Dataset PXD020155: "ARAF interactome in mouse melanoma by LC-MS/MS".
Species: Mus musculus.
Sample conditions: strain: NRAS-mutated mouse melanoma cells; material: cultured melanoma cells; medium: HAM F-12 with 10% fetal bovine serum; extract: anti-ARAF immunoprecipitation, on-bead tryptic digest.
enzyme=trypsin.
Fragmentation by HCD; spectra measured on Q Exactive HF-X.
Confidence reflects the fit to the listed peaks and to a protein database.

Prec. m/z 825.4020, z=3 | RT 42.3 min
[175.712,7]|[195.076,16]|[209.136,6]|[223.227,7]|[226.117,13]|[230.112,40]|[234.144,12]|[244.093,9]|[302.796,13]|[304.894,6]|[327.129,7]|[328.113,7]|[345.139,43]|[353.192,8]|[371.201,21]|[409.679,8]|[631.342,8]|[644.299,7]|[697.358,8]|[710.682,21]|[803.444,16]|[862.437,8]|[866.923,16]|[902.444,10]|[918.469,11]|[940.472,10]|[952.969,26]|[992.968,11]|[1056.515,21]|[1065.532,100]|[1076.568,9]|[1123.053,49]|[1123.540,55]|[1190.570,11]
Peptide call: TQDPQTAGRITDSGQDTAFLHSK
P(correct): 0.90
Other possibilities: none found
Molecular formula: C103H164N32O39 | Cleavages seen: 11 of 22 | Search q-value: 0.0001 | From protein: Zinc finger CCCH-type antiviral protein 1 (Zc3hav1, Q3UPF5) | Position in protein: 435-457 | Residues the ladder does not order: T1-Q2, P4-Q5, G8-D12, S13-Q15, T17-A18, F19-L20, S22-K23
Fragment matches:
1065.53 y20++
1123.05 y21++
345.14 b3
230.11 b2
952.97 y18++
1056.52 y20-H2O++
710.68 y20+++
371.20 y3
803.44 y7
866.92 y16++
226.12 internal PQ
234.14 y2
918.47 y8
1190.57 y11
902.44 y17++
244.09 internal QD
631.34 y5
353.19 y3-H2O
328.11 b3-NH3
327.13 b3-H2O
644.30 y12-H2O++